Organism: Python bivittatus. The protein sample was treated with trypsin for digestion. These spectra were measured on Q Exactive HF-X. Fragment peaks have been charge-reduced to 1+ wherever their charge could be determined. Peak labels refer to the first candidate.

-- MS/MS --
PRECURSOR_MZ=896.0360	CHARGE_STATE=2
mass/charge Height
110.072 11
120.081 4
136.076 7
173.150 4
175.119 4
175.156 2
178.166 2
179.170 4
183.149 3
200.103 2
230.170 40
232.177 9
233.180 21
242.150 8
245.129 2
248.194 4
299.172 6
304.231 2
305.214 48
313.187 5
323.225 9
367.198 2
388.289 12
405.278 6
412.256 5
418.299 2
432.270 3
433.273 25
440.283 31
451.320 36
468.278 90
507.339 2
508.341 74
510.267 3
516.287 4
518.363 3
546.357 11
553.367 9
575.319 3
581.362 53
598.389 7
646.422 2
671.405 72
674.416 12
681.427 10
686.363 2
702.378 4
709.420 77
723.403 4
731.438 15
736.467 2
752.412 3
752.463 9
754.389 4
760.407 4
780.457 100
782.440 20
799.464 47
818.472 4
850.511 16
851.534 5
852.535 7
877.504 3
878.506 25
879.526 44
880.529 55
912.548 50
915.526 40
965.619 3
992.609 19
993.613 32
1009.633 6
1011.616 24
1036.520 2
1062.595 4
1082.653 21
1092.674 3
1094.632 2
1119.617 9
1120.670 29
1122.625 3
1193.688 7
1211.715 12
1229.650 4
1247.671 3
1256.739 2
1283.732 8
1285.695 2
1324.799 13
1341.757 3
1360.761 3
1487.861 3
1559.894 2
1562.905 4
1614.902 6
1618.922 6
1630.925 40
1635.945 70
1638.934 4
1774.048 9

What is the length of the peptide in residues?
Peptide length = 10 residues.

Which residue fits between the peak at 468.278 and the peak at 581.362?
The observed gap, 113.084, agrees with the residue mass of leucine or isoleucine (L/I), 113.084.

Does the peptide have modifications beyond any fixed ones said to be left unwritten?
Yes, it carries a TMTpro tag on the N-terminus and a TMTpro tag on K10.

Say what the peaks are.
y1 (451.320), y2 (508.341), y3 (671.405), y4 (799.464), y5 (912.548), y6 (1011.616), y7 (1082.653), b1 (468.278), b2 (581.362), b3 (709.420), b4 (780.457), b5 (879.526), b6 (992.609), b7 (1120.670), b8 (1283.732), y4-NH3 (782.440), y8-NH3 (1193.688), a1 (440.283), a2 (553.367), a3 (681.427), a4 (752.463), a5 (851.534), a7 (1092.674), int. QA (200.103), int. LQ (242.150), int. QAV (299.172), int. LQA (313.187), int. LQAV (412.256), imm(Y) (136.076), intact tag (305.214)

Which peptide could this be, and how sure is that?
[TMTpro]-YLQAVIQYGK[TMTpro]
Confidence: 99%
Next best: none close

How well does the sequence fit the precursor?
Theoretical m/z = 896.0367, thus error = -0.7 ppm.

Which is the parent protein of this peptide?
peptidylprolyl isomerase (FKBP5, A0A9F2KWK2), residues 284 to 293.

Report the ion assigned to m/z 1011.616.
That peak, m/z 1011.616, is y6: the last 6 residues (VIQYGK), charge 1+.